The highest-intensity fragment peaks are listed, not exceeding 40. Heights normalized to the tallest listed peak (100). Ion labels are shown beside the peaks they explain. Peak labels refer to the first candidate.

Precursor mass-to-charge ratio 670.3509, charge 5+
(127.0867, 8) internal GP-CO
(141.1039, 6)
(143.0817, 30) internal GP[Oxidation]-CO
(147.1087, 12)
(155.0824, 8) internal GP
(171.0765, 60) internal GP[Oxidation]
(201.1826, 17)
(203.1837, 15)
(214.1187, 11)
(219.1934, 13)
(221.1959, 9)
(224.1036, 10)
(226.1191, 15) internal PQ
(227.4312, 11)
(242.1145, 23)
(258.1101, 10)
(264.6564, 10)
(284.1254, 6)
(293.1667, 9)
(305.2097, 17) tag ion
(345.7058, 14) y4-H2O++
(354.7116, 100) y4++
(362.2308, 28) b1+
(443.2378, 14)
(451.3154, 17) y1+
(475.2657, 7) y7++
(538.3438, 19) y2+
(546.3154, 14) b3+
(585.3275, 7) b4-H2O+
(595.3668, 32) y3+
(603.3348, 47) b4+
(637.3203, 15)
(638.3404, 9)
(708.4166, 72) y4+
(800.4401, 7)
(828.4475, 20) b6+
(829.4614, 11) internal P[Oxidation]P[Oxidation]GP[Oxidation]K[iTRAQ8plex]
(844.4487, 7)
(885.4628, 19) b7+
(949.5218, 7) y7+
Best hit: [iTRAQ8plex]-GPSGPQGPSGP[Oxidation]P[Oxidation]GP[Oxidation]K[iTRAQ8plex]GNSGEP[Oxidation]GAP[Oxidation]GSK[iTRAQ8plex]
Probability correct: 10%
Next best: [iTRAQ8plex]-GPSGPQGP[Oxidation]SGP[Oxidation]P[Oxidation]GPK[iTRAQ8plex]GNSGEP[Oxidation]GAP[Oxidation]GSK[iTRAQ8plex], probability 10%; [iTRAQ8plex]-GPSGPQGP[Oxidation]SGPP[Oxidation]GP[Oxidation]K[iTRAQ8plex]GNSGEP[Oxidation]GAP[Oxidation]GSK[iTRAQ8plex], probability 10%
Observed mass: 3346.718 Da

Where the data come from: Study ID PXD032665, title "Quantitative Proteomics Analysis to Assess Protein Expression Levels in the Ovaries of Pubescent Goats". Origin (species): Capra hircus. Sample details: strain: Anhui white goat; material: ovary; itraq mix: prepubertal and pubertal ovaries. Proteins were cut into peptides with trypsin. Spectrometer: Q Exactive HF.